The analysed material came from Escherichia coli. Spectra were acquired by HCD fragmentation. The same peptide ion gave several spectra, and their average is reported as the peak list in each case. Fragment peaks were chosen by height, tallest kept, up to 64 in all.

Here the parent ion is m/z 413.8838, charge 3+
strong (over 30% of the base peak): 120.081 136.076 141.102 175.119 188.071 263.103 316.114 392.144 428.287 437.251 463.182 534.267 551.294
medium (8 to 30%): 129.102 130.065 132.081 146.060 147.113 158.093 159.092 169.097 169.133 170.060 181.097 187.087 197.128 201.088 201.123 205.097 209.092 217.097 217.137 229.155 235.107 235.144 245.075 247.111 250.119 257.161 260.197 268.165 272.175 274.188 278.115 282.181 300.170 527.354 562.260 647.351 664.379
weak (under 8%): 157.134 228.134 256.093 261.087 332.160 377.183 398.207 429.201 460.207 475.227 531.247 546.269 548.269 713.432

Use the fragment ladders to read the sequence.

The precursor is at m/z 413.8838, its charge is 3+, and its neutral mass is 1238.630 Da.

y ions in order from the C-terminus, measured from water plus a proton (19.018):
y1 175.119: +156.101 = R
y2 274.188: +99.069 = V
y3 437.251: +163.063 = Y
y4 551.294: +114.043 = N
y5 664.379: +113.085 = L/I
Subtract the last y ion from the whole peptide (MH+): 575.26 = an unassigned stretch

b ladder, read from the N-terminal end, beginning with a proton (1.007):
b2 263.103: +262.096 = a gap that fits D + F, or M + M (order open)
b3 392.144: +129.041 = E
b4 463.182: +71.038 = A

Between the cleavages of b 463.182 and y 664.379, by the precursor mass: 113.08 = L/I

Combined: <262.096>EALLNYVR. These steps give only the mass of each gap. Mass does not tell L from I, so L stands for either.

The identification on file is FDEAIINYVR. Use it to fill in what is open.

- FD: calculated 262.095, observed 262.096
The whole peptide comes to 1238.630 Da, against 1238.630 measured.

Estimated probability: 99%
Peak assignments:
120.081 → immonium F
136.076 → immonium Y
158.093 → y1-17
175.119 → y1
201.088 → int(EA)
228.134 → int(IN)
235.107 → a2
245.075 → int(DE)
250.119 → int(NY-28)
257.161 → y2-17
263.103 → b2
274.188 → y2
278.115 → int(NY)
316.114 → int(DEA)
377.183 → int(NYV)
392.144 → b3
429.201 → int(DEAI)
437.251 → y3
463.182 → b4
534.267 → y4-17
551.294 → y4
647.351 → y5-17
664.379 → y5